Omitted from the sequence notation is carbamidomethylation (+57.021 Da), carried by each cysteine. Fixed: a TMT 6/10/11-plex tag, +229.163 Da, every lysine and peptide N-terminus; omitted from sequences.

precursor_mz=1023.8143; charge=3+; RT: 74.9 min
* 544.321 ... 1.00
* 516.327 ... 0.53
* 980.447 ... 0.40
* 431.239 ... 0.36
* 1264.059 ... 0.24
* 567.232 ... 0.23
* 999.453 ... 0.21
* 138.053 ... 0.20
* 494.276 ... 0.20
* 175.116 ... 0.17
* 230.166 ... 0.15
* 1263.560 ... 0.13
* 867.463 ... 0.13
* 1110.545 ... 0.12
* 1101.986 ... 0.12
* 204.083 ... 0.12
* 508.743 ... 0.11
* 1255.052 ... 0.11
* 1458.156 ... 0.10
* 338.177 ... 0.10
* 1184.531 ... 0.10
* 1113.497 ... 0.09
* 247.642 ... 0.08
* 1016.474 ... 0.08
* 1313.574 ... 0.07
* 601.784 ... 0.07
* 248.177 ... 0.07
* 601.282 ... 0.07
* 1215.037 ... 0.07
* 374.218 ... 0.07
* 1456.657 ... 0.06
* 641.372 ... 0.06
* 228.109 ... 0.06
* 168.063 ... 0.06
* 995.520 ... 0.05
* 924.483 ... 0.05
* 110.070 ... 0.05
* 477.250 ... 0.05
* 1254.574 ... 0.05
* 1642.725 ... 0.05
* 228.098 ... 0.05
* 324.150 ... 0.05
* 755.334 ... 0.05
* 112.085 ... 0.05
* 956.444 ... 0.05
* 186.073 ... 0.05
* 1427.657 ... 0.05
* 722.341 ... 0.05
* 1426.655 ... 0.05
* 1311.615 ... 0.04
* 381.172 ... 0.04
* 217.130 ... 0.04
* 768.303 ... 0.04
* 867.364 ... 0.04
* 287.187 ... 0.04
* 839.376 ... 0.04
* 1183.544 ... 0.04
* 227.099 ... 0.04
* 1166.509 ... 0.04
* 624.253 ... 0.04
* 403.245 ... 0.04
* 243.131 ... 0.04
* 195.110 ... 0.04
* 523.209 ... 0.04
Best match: GSGLPPEGADGSGVSELEANPFYDRYR 99%
PTMs: only the fixed ones | Precursor mass error: -15.2 ppm | Species: Mus musculus | Observed mass: 3068.421 Da | Residues whose order the peaks leave open: G11-G13, V14-E16, L17-E18, A19-N20, P21-D24
Fragment annotation:
* 544.321 ... 1.00 b4
* 516.327 ... 0.53 a4
* 980.447 ... 0.40 y17^2+
* 431.239 ... 0.36 b3
* 1264.059 ... 0.24 y23^2+ M+1
* 567.232 ... 0.23 internal-PPEGAD
* 999.453 ... 0.21 y7-NH3
* 138.053 ... 0.20 ?
* 494.276 ... 0.20 y3
* 175.116 ... 0.17 y1
* 230.166 ... 0.15 cleaved tag
* 1263.560 ... 0.13 y23^2+
* 867.463 ... 0.13 b7
* 1110.545 ... 0.12 b10
* 1101.986 ... 0.12 y20^2+
* 204.083 ... 0.12 ?
* 508.743 ... 0.11 y7^2+
* 1255.052 ... 0.11 y23-NH3^2+
* 1458.156 ... 0.10 ?
* 338.177 ... 0.10 y2
* 1184.531 ... 0.10 y9-NH3
* 1113.497 ... 0.09 y8-NH3
* 247.642 ... 0.08 y3^2+
* 1016.474 ... 0.08 y7
* 1313.574 ... 0.07 y10-NH3
* 601.784 ... 0.07 y9^2+ M+1
* 248.177 ... 0.07 ?
* 601.282 ... 0.07 y9^2+
* 1215.037 ... 0.07 y22^2+
* 374.218 ... 0.07 b2
* 1456.657 ... 0.06 ?
* 641.372 ... 0.06 b5
* 228.109 ... 0.06 ?
* 168.063 ... 0.06 ?
* 995.520 ... 0.05 b9
* 924.483 ... 0.05 b8
* 110.070 ... 0.05 ?
* 477.250 ... 0.05 y3-NH3
* 1254.574 ... 0.05 ?
* 1642.725 ... 0.05 y13-NH3
* 228.098 ... 0.05 ?
* 324.150 ... 0.05 internal-PPE
* 755.334 ... 0.05 y5-NH3
* 112.085 ... 0.05 imm. R-NH3
* 956.444 ... 0.05 ?
* 186.073 ... 0.05 ?
* 1427.657 ... 0.05 y11-NH3 M+1
* 722.341 ... 0.05 y11^2+
* 1426.655 ... 0.05 y11-NH3
* 1311.615 ... 0.04 b13
* 381.172 ... 0.04 internal-PPEG
* 217.130 ... 0.04 ?
* 768.303 ... 0.04 ?
* 867.364 ... 0.04 ?
* 287.187 ... 0.04 b1
* 839.376 ... 0.04 ?
* 1183.544 ... 0.04 y9-H2O
* 227.099 ... 0.04 internal-PE
* 1166.509 ... 0.04 y21^2+
* 624.253 ... 0.04 ?
* 403.245 ... 0.04 a3
* 243.131 ... 0.04 internal-EL
* 195.110 ... 0.04 internal-PP
* 523.209 ... 0.04 internal-PFYD

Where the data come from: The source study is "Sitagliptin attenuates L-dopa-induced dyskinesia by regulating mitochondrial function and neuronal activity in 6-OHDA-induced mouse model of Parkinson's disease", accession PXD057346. Biological source: Mus musculus. The digesting enzyme was trypsin. Fragmentation was carried out by HCD, with Orbitrap Exploris 240 as the instrument.